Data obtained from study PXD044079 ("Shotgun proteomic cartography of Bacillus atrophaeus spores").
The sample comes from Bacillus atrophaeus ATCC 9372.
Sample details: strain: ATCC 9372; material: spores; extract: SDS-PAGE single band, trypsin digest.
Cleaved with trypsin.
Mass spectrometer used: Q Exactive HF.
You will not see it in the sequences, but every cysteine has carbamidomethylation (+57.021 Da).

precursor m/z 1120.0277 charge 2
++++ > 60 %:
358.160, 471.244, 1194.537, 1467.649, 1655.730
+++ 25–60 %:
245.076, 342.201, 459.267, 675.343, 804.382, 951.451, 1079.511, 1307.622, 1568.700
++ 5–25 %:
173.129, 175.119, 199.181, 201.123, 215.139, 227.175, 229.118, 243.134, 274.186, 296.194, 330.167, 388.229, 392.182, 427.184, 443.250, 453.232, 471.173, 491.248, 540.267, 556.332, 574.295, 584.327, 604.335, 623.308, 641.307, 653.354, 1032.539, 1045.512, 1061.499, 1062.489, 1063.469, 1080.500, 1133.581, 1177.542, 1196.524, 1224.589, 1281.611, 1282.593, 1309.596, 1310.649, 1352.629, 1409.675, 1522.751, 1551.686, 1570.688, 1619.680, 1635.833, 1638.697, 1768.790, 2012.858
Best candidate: ILDELSTCLDQFETDANVR (0.99)
Formula: C94H151N25O36S | Error: -2.9 ppm | Bonds covered: 17 of 18 | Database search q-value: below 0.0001 | Species: Bacillus atrophaeus | Measured neutral mass: 2238.041 Da
Peak annotations: {"y1": 175.119, "y2": 274.186, "y3": 388.229, "y4": 459.267, "y5": 574.295, "y6": 675.343, "y7": 804.382, "y8": 951.451, "y9": 1079.511, "y10": 1194.537, "y11": 1307.622, "y12": 1467.649, "y13": 1568.700, "y14": 1655.730, "b2": 227.175, "b3": 342.201, "b4": 471.244, "b5": 584.327, "b9": 1045.512, "y9-H2O": 1061.499, "y9-NH3": 1062.489, "y13-NH3": 1551.686, "y14-NH3": 1638.697, "b4-H2O": 453.232, "b6-H2O": 653.354, "a2": 199.181, "a4": 443.250, "a5": 556.332, "internal LS-CO": 173.129, "internal LS": 201.123, "internal EL-CO": 215.139, "internal LD": 229.118, "internal EL": 243.134, "internal DE": 245.076, "internal ELS": 330.167, "internal LDE": 358.160}